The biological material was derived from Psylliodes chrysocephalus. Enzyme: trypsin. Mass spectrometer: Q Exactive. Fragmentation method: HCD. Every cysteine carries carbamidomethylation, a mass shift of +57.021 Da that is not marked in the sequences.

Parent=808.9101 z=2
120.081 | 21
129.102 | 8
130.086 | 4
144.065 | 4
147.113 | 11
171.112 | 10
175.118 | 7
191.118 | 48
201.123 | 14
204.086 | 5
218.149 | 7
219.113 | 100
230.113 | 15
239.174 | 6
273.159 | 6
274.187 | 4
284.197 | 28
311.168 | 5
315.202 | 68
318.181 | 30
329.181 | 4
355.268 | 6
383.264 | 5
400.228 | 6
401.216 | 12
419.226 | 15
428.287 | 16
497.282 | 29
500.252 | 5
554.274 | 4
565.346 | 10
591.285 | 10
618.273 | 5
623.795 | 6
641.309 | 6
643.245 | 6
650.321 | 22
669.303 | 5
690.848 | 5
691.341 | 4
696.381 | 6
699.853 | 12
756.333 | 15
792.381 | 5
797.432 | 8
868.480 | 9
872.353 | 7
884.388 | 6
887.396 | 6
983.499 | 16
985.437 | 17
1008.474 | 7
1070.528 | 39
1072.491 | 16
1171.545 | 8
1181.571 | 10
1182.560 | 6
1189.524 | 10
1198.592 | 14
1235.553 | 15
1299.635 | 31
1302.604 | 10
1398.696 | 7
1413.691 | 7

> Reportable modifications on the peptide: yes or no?
Nope.

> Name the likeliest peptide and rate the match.
AFVTQSDATMHLPAK, probability 99%

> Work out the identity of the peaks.
- b2, 219.113
- y3, 315.202
- a2, 191.118
- y10, 1070.528
- y12, 1299.635
- b3, 318.181
- y12(2+), 650.321
- imm(F), 120.081
- y4, 428.287
- y9, 983.499
- int TQ, 230.113
- b4, 419.226
- y2-NH3, 201.123
- y11, 1198.592
- y13(2+), 699.853
- b4-H2O, 401.216
- y1, 147.113
- y11-NH3(2+), 591.285
- b12, 1302.604
- y11-NH3, 1181.571
- y5, 565.346
- b11, 1189.524
- y7, 797.432
- y1-H2O, 129.102
- y2, 218.149
- y13, 1398.696
- y12-H2O(2+), 641.309
- y6, 696.381
- int VTQ-H2O, 311.168
- y13-H2O(2+), 690.848
- int VTQ, 329.181
- y1-NH3, 130.086